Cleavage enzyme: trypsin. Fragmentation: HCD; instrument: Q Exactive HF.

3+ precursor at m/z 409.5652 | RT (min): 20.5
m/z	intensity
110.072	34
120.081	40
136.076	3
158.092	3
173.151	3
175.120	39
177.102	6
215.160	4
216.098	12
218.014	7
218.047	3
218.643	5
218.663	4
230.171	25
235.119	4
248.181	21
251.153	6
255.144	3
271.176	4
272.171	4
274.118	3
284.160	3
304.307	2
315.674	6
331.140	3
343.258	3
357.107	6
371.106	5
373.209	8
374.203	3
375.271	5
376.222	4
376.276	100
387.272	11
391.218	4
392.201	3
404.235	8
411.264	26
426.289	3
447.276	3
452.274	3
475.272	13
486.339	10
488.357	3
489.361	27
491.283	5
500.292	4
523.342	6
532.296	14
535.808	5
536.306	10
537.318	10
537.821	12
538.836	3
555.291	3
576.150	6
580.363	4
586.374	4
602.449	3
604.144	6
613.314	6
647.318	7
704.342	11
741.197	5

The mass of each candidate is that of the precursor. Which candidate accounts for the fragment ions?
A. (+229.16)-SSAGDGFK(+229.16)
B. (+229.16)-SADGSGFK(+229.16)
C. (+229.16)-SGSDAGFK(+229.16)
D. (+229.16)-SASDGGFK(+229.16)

Answer: A

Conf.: secure
Labelled peaks: 376.28 [y1], 120.08 [imm F], 230.17 [intact tag], 532.30 [b4], 475.27 [b3], 216.10 [internal SAG], 704.34 [b6], 404.24 [b2], 647.32 [b5], 523.34 [y2], 580.36 [y3], 447.28 [a3]